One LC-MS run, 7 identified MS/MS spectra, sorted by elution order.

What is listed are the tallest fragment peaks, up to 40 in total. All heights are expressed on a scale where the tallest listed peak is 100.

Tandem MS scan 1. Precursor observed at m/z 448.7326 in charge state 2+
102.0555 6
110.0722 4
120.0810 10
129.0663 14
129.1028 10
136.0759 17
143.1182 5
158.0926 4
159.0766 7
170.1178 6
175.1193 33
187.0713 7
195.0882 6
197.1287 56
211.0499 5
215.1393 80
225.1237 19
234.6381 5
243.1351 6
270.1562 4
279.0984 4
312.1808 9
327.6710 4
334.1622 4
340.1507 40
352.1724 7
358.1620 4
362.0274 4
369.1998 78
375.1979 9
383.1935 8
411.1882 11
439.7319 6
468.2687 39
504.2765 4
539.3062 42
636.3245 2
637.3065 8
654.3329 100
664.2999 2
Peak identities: 175.1193: y1 +R, 312.1808: y2 +H, 369.1998: y3 +G, 468.2687: y4 +V, 234.6381: y4++, 539.3062: y5 +A, 270.1562: y5++, 654.3329: y6 +D, 327.6710: y6++, 243.1351: b2 +EI, 358.1620: b3 +D, 158.0926: y1-NH3, 352.1724: y3-NH3, 636.3245: y6-H2O, 637.3065: y6-NH3, 225.1237: b2-H2O, 340.1507: b3-H2O, 411.1882: b4-H2O, 102.0555: a1, 215.1393: a2, 439.7319: prec-H2O++, 159.0766: internal-DA-CO, 187.0713: internal-DA, 195.0882: internal-GH, 110.0722: H immonium
Shortlist: {"EIDAVGHR": "99%"}
Modified residues: none; Observed mass: 895.451 Da

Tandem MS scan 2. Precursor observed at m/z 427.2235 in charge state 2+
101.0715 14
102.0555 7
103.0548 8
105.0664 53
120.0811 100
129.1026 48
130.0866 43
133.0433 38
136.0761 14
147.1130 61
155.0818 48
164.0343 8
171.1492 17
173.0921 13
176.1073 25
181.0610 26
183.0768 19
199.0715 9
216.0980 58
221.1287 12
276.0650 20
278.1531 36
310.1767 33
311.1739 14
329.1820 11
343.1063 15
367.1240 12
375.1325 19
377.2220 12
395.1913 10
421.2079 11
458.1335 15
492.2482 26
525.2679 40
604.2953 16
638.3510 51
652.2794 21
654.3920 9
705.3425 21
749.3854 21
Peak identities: 147.1130: y1 +K, 310.1767: y2 +Y, 525.2679: y4 +SQ, 638.3510: y5 +L, 216.0980: b2 +SQ, 329.1820: b3 +L, 129.1026: y1-H2O, 130.0866: y1-NH3, 421.2079: y3-NH3, 749.3854: y6-NH3, 199.0715: b2-NH3, 311.1739: b3-H2O, 492.2482: internal-LSQY, 101.0715: Q immonium, 136.0761: Y immonium
Shortlist: {"SQLSQYK": "95%"}
Modified residues: none; Observed mass: 852.432 Da

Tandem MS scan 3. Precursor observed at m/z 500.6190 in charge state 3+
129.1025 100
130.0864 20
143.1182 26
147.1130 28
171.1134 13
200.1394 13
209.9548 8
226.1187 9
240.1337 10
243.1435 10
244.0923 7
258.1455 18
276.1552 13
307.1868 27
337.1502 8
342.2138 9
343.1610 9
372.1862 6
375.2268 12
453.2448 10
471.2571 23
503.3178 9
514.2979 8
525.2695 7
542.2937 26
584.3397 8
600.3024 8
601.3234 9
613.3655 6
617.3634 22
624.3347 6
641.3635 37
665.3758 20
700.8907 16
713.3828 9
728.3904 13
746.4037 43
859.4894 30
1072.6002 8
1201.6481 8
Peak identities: 147.1130: y1 +K, 276.1552: y2 +E, 375.2268: y3 +V, 503.3178: y4 +K, 617.3634: y5 +N, 746.4037: y6 +E, 859.4894: y7 +L, 1072.6002: y9 +NV, 1201.6481: y10 +E, 601.3234: y10++, 665.3758: y11++ +K, 700.8907: y12++ +A, 171.1134: b2 +VA, 542.2937: b5 +KEN, 641.3635: b6 +V, 129.1025: y1-H2O, 130.0864: y1-NH3, 258.1455: y2-H2O, 728.3904: y6-H2O, 525.2695: b5-NH3, 624.3347: b6-NH3, 143.1182: a2, 514.2979: a5, 613.3655: a6, 200.1394: internal-AK, 243.1435: internal-NK, 244.0923: internal-EN, 342.2138: internal-NKV, 343.1610: internal-ENV, 372.1862: internal-KEN, 471.2571: internal-KENV
Shortlist: {"VAKENVLENKVEK": "99%"}
Modified residues: none; Observed mass: 1498.835 Da

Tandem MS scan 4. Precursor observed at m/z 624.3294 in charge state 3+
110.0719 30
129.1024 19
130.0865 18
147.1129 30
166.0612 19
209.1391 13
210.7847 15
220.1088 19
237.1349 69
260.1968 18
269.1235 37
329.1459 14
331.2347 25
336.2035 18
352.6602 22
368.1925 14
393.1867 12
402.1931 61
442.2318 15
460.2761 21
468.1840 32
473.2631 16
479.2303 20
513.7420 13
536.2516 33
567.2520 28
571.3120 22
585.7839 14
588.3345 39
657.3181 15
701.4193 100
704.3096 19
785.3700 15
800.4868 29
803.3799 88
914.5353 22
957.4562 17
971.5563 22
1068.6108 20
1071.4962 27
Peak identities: 147.1129: y1 +K, 260.1968: y2 +L, 331.2347: y3 +A, 460.2761: y4 +E, 588.3345: y5 +Q, 701.4193: y6 +L, 800.4868: y7 +V, 914.5353: y8 +N, 971.5563: y9 +G, 1068.6108: y10 +P, 237.1349: b2 +VH, 336.2035: b3 +V, 473.2631: b4 +H, 803.3799: b7 +TND, 402.1931: b7++, 957.4562: b9 +PG, 479.2303: b9++, 1071.4962: b10 +N, 536.2516: b10++, 585.7839: b11++ +V, 129.1024: y1-H2O, 130.0865: y1-NH3, 571.3120: y5-NH3, 785.3700: b7-H2O, 393.1867: b7-H2O++, 209.1391: a2, 269.1235: internal-PGN, 329.1459: internal-QEA, 368.1925: internal-PGNV, 442.2318: internal-LQEA, 468.1840: internal-HTND, 110.0719: H immonium
Shortlist: {"VHVHTNDPGNVLQEALK": "99%"}
Modified residues: none; Observed mass: 1869.966 Da

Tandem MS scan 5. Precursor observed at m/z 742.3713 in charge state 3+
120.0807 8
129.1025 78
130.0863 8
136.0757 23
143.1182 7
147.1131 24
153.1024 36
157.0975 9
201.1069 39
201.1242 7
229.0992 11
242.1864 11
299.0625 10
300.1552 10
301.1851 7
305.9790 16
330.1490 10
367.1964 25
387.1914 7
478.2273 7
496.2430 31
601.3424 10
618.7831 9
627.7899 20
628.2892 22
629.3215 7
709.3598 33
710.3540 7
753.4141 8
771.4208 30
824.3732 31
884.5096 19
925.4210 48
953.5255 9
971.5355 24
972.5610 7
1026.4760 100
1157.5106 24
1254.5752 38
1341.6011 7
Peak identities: 147.1131: y1 +K, 367.1964: y3 +GY, 496.2430: y4 +E, 709.3598: y6 +NV, 824.3732: y7 +D, 925.4210: y8 +T, 1026.4760: y9 +T, 1157.5106: y10 +M, 1254.5752: y11 +P, 627.7899: y11++, 1341.6011: y12 +S, 242.1864: b2 +LK, 771.4208: b7, 884.5096: b8 +L, 971.5355: b9 +S, 129.1025: y1-H2O, 130.0863: y1-NH3, 478.2273: y4-H2O, 618.7831: y11-H2O++, 753.4141: b7-H2O, 953.5255: b9-H2O, 201.1069: internal-PM-CO, 201.1242: internal-LS, 229.0992: internal-PM, 300.1552: internal-LDA, 330.1490: internal-PMT, 136.0757: Y immonium, 628.2892: y11++ M+1
Shortlist: {"LKETLDALSPMTTDNVEGYK": "99%"}
Modified residues: none; Observed mass: 2224.092 Da

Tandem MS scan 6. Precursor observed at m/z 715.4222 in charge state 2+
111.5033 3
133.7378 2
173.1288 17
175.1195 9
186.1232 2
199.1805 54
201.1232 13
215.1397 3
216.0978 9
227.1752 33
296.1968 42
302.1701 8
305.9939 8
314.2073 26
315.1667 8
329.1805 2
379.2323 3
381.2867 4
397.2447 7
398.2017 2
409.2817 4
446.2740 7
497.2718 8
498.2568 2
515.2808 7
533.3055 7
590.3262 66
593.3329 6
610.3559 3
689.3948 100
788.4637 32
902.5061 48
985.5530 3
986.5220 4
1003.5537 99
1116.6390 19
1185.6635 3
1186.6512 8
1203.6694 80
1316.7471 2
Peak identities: 175.1195: y1 +R, 446.2740: y4 +SIA, 533.3055: y5 +S, 590.3262: y6 +G, 689.3948: y7 +V, 788.4637: y8 +V, 902.5061: y9 +N, 1003.5537: y10 +T, 1116.6390: y11 +I, 1203.6694: y12 +S, 1316.7471: y13 +L, 227.1752: b2 +IL, 314.2073: b3 +S, 986.5220: y10-NH3, 1185.6635: y12-H2O, 1186.6512: y12-NH3, 593.3329: y12-H2O++, 296.1968: b3-H2O, 409.2817: b4-H2O, 199.1805: a2, 173.1288: internal-LS-CO, 201.1232: internal-LS, 215.1397: internal-IT, 216.0978: internal-TN, 302.1701: internal-SIT, 315.1667: internal-TNV, 329.1805: internal-ITN
Shortlist: {"ILSITNVVGSSIAR": "99%"}
Modified residues: none; Observed mass: 1428.830 Da

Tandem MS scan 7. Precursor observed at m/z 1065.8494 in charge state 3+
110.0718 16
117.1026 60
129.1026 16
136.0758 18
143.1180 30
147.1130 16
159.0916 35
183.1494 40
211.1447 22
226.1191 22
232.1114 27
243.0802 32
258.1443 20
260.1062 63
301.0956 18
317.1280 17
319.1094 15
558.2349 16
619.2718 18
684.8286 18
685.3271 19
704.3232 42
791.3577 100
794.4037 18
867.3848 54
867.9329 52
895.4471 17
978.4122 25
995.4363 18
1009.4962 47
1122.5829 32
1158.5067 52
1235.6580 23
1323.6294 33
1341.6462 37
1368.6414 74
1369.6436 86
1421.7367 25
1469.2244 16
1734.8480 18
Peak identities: 147.1130: y1 +K, 704.3232: y6, 867.3848: y7 +Y, 995.4363: y8 +Q, 1158.5067: y9 +Y, 1368.6414: y11 +PI, 684.8286: y11++, 260.1062: b2 +VC[+57.0215], 317.1280: b3 +G, 129.1026: y1-H2O, 258.1443: y2-NH3, 978.4122: y8-NH3, 558.2349: b6-H2O, 1323.6294: b25-NH3++, 232.1114: a2, 183.1494: internal-PI-CO, 211.1447: internal-PI, 301.0956: internal-C[+57.0215]GT-H2O, 319.1094: internal-C[+57.0215]GT, 110.0718: H immonium, 136.0758: Y immonium, 159.0916: W immonium, 685.3271: y11++ M+1, 1369.6436: y11 M+1
Shortlist: {"VC[+57.0215]GTTGVILSAHTSLGSWPIYQYGNEEQK": "90%"}
Modified residues: carbamidomethylation on C2; Observed mass: 3194.526 Da

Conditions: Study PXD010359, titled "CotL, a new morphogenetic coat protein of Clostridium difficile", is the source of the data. In terms of species, the sample is from Clostridioides difficile 630. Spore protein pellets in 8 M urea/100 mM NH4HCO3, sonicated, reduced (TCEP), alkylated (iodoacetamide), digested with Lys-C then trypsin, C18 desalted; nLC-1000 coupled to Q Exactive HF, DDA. Conditions of this sample: strain: 630; material: spores; extract: total spore proteins, urea 8 M. The proteins had been digested by trypsin. Instrument = Q Exactive HF; fragmentation = HCD.